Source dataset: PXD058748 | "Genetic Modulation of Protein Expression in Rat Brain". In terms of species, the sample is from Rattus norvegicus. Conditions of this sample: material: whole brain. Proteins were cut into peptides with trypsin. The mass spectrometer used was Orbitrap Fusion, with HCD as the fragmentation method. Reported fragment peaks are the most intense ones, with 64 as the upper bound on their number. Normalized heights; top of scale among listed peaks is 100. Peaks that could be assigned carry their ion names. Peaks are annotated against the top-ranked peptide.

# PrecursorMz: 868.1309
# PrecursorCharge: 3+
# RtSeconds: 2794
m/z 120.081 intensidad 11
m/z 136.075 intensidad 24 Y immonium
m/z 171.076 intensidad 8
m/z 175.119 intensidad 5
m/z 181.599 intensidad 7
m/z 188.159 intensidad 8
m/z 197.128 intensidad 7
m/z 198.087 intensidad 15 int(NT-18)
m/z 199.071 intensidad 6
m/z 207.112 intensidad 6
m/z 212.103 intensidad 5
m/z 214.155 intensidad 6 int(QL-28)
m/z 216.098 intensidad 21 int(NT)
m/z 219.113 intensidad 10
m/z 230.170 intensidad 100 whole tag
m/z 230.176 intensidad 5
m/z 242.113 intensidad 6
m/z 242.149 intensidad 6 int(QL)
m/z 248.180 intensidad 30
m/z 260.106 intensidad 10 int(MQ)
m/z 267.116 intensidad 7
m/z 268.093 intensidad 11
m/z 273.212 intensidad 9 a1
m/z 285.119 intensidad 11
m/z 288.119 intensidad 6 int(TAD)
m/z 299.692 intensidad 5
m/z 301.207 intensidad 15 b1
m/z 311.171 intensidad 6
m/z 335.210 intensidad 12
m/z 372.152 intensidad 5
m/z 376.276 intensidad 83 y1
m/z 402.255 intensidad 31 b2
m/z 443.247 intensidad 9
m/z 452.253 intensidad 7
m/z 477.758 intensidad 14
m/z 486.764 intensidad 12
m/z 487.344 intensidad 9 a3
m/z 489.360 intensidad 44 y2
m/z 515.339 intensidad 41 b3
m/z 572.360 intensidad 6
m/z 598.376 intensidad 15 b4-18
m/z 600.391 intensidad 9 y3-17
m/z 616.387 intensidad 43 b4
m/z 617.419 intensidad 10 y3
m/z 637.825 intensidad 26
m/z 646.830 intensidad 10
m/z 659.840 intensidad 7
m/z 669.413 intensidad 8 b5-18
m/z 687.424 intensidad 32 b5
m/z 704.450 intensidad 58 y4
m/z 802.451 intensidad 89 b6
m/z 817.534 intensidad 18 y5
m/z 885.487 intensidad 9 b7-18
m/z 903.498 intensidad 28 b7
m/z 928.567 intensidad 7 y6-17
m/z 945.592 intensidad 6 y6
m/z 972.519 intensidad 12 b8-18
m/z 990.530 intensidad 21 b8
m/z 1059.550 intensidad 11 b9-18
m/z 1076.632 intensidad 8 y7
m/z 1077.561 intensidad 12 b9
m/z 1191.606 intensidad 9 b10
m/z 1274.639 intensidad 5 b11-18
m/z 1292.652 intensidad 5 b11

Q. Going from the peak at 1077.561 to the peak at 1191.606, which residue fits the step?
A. The gap comes to 114.045. The residue that fits is asparagine (N), residue mass 114.043.

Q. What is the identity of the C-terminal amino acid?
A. K, lysine.

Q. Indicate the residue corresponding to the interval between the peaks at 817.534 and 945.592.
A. With a residue mass of 128.059, glutamine (Q) matches the gap of 128.058.

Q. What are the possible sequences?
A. [+229.1629]-ATLTADTSSNTAYMQLSQLK[+229.1629], very high, 99%